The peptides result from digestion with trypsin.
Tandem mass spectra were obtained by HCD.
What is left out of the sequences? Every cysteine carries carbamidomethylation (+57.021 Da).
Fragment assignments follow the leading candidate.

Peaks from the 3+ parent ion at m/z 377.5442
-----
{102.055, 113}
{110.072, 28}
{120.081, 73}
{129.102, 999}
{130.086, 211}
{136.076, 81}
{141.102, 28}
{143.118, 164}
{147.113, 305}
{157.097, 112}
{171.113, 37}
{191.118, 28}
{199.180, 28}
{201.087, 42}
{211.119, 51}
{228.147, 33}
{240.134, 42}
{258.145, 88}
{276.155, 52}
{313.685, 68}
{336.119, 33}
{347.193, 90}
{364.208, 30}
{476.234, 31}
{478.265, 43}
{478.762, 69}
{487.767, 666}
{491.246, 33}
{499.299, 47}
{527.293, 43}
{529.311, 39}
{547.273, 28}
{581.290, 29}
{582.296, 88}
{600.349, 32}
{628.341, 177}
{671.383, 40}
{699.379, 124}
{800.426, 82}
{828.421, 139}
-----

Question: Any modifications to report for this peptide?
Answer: No modifications to list.

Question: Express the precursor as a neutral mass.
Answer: Taking the proton mass 1.00728 off the m/z and then multiplying by 3 gives 1129.611 Da.

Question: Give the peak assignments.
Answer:
- y1 +K, 147.11
- y2 +E, 276.16
- y3 +A, 347.19
- y4 +E, 476.23
- y5 +A, 547.27
- y9(2+), 487.77
- b2 +GV, 157.10
- y1-17, 130.09
- y2-18, 258.15
- y9-18(2+), 478.76
- a2, 129.10
- VA-28 internal, 143.12
- VA internal, 171.11
- AE internal, 201.09
- AR internal, 228.15
- imm E, 102.06

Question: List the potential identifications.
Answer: GVARLSAEAEK
Confidence in the match: very strong, 99%

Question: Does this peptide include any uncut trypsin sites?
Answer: After R4; 1 in total.

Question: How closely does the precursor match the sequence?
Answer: Calculated m/z 377.5437 implies an error of +1.4 ppm.